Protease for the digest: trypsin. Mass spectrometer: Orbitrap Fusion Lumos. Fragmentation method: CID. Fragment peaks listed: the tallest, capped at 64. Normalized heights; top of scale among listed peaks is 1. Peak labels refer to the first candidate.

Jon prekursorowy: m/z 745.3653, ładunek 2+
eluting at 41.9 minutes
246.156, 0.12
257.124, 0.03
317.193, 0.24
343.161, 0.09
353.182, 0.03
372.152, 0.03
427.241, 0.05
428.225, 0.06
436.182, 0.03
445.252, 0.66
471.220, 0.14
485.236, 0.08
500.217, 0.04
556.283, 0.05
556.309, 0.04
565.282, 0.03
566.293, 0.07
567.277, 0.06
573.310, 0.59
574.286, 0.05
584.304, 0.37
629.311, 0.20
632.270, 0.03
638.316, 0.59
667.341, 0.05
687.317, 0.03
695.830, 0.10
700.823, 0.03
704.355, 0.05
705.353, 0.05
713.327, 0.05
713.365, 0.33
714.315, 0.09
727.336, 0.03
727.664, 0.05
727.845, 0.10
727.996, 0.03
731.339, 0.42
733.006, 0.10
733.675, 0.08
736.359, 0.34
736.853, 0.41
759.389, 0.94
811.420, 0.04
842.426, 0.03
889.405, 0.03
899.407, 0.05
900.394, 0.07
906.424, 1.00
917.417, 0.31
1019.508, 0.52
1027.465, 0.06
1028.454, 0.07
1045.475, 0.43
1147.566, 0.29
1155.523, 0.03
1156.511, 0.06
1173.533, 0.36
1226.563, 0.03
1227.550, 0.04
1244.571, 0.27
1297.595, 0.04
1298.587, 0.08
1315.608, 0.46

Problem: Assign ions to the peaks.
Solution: [(246.156, "y2 +AR"), (317.193, "y3 +A"), (445.252, "y4 +Q"), (573.310, "y5 +Q"), (759.389, "y6 +W"), (906.424, "y7 +M[+15.9949]"), (1019.508, "y8 +L"), (1147.566, "y9 +Q"), (574.286, "y9^2"), (638.316, "y10^2 +Q"), (695.830, "y11^2 +D"), (343.161, "b3 +VDQ"), (471.220, "b4 +Q"), (584.304, "b5 +L"), (731.339, "b6 +M[+15.9949]"), (917.417, "b7 +W"), (1045.475, "b8 +Q"), (1173.533, "b9 +Q"), (1244.571, "b10 +A"), (1315.608, "b11 +A"), (427.241, "y4-H2O"), (428.225, "y4-NH3"), (556.283, "y5-NH3"), (842.426, "y7-CH4SO"), (889.405, "y7-NH3"), (687.317, "y11-NH3^2"), (566.293, "b5-H2O"), (567.277, "b5-NH3"), (667.341, "b6-CH4SO"), (713.327, "b6-H2O"), (714.315, "b6-NH3"), (899.407, "b7-H2O"), (900.394, "b7-NH3"), (1027.465, "b8-H2O"), (1028.454, "b8-NH3"), (1155.523, "b9-H2O"), (1156.511, "b9-NH3"), (1226.563, "b10-H2O"), (1227.550, "b10-NH3"), (1297.595, "b11-H2O"), (1298.587, "b11-NH3"), (556.309, "a5"), (713.365, "precursor-CH4SO^2"), (736.359, "precursor-H2O^2"), (736.853, "precursor-NH3^2"), (257.124, "int(QQ)"), (372.152, "int(DQQ)"), (485.236, "int(DQQL)")]

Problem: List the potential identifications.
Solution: VDQQLM[+15.9949]WQQAAR
Confidence: 0.99

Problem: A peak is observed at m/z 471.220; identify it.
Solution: The ion b4 accounts for m/z 471.220: the first 4 residues (VDQQ), charge 1+.